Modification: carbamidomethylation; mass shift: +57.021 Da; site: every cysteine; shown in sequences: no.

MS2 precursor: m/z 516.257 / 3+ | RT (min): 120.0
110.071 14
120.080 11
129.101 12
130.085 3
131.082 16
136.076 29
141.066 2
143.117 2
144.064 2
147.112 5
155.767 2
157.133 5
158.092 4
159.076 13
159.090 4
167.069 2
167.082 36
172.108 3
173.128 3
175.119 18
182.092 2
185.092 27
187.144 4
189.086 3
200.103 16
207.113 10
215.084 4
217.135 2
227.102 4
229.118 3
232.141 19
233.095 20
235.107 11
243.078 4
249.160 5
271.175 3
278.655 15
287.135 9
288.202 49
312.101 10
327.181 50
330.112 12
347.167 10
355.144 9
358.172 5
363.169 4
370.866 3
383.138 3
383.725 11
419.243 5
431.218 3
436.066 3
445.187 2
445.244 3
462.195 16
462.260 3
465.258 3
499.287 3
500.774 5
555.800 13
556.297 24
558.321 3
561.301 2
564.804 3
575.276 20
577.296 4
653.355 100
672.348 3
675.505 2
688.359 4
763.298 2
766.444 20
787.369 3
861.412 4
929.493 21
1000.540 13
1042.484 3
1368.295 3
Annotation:
175.119  y1
288.202  y2
419.243  y3
556.297  y4
278.655  y4(2+)
653.355  y5
327.181  y5(2+)
766.444  y6
383.725  y6(2+)
929.493  y7
465.258  y7(2+)
1000.540  y8
500.774  y8(2+)
564.804  y9(2+)
158.092  y1-NH3
271.175  y2-NH3
243.078  b2-H2O
330.112  b3-H2O
763.298  b7-H2O
233.095  a2
131.082  internal SA-CO
141.066  internal SA-H2O
159.076  internal SA
172.108  internal AQ-CO
200.103  internal AQ
207.113  internal AY-CO
235.107  internal AY
287.135  internal SAQ
358.172  internal SAQA
363.169  internal QAY
445.244  internal AYLP
110.071  immonium H
136.076  immonium Y
Best candidate: EMSAQAYLPHMLR
Conf.: near certain
Theoretical neutral mass: 1545.7432 Da
Bonds covered: 9 of 12
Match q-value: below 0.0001
Stretches of unproven order: E1-A4

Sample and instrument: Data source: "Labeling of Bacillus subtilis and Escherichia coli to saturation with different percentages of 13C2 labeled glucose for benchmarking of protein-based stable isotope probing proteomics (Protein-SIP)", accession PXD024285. The study covers Escherichia coli and Bacillus subtilis subsp. subtilis 6051-HGW. Sample details: strain: K12; material: cells; medium: M9 minimal medium with glucose; treatment: glucose-2-13C labeling; dose: 0% 13C2 glucose (natural abundance). The digestion used trypsin. Run on Q Exactive Plus, fragmented with HCD.